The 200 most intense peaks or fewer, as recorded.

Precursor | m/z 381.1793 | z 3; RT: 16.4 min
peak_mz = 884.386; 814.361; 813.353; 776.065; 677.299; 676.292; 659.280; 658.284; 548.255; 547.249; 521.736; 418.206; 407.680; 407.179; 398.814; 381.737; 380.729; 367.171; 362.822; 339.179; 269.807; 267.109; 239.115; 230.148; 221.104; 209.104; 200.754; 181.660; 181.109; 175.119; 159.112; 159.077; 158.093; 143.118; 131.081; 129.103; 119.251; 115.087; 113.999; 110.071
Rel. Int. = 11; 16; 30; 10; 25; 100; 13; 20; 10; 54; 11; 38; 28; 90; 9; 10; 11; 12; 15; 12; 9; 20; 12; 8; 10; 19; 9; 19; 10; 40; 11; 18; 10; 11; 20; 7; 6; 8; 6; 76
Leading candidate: VSAAHEEGGER (firm, 99%)
Chemical formula: C45H72N16O19; Theoretical neutral mass: 1140.5160 Da; Intensity explained: 81%; Cleavages seen: 7 of 10; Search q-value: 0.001; Source protein: Glutamate synthase [NADPH] small chain (gltD, P9WN19); Residues: 342-352; Species: Mycobacterium tuberculosis; Measured neutral mass: 1140.516 Da; Residues the ladder does not order: S2-A3, G8-E10
Peak assignments:
m/z 175.119: y1 +R
m/z 418.206: y4 +GGE
m/z 547.249: y5 +E
m/z 676.292: y6 +E
m/z 813.353: y7 +H
m/z 407.179: y7 2+
m/z 884.386: y8 +A
m/z 521.736: y10 2+ +SA
m/z 158.093: y1-NH3
m/z 658.284: y6-H2O
m/z 159.112: a2
m/z 230.148: a3
m/z 131.081: internal SA-CO
m/z 159.077: internal SA
m/z 181.109: internal AH-CO
m/z 209.104: internal AH
m/z 239.115: internal HE-CO
m/z 267.109: internal HE
m/z 367.171: internal SAAH
m/z 110.071: immonium H
m/z 407.680: y7 2+ isotope
m/z 548.255: y5 isotope
m/z 677.299: y6 isotope
m/z 814.361: y7 isotope

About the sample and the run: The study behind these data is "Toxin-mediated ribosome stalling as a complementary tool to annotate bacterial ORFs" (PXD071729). The material is from Mycobacterium tuberculosis H37Rv. The proteins underwent trypsin digestion. The data come from Orbitrap Eclipse.